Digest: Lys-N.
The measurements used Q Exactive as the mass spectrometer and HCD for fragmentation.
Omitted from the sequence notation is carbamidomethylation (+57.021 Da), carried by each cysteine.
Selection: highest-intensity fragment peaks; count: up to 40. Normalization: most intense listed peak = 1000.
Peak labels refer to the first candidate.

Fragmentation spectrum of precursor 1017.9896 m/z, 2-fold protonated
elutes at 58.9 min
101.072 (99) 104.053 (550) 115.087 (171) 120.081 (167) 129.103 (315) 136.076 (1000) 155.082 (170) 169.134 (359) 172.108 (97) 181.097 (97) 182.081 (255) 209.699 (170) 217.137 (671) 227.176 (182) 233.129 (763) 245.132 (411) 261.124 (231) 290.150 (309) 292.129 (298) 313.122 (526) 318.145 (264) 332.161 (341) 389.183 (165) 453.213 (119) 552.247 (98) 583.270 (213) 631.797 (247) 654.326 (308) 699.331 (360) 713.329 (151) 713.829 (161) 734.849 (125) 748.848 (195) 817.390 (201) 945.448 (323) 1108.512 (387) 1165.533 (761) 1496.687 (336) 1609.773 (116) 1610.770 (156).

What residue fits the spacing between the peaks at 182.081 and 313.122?
The gap amounts to 131.041; the matching residue is methionine (M) at residue mass 131.040.

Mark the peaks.
* 182.08 = y1+
* 313.12 = y2+
* 654.33 = b6+
* 817.39 = b7+
* 945.45 = b8+
* 1108.51 = b9+
* 1165.53 = b10+
* 583.27 = b10++
* 631.80 = b11++
* 713.33 = b12++
* 1496.69 = b13+
* 748.85 = b13++
* 1609.77 = b14+
* 155.08 = GP internal
* 217.14 = LM-CO internal
* 227.18 = IL internal
* 233.13 = PY-CO internal
* 245.13 = LM internal
* 261.12 = PY internal
* 292.13 = YQ internal
* 318.15 = YGP internal
* 332.16 = PYA internal
* 389.18 = GPYA internal
* 101.07 = immonium Q
* 104.05 = immonium M
* 120.08 = immonium F
* 136.08 = immonium Y
* 713.83 = b12++ 13C
* 1610.77 = b14+ 13C

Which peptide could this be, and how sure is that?
KGTFGYYQYGPYAILMY
Estimated probability: 99%

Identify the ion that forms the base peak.
The annotation at m/z 136.076 is immonium Y, which stands for the immonium ion of tyrosine.

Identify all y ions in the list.
y1 and y2.

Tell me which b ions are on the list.
b6, b7, b8, b9, b10, b11, b12, b13 and b14.

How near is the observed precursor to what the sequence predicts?
The deviation from the calculated m/z of 1017.9871 is +2.4 ppm.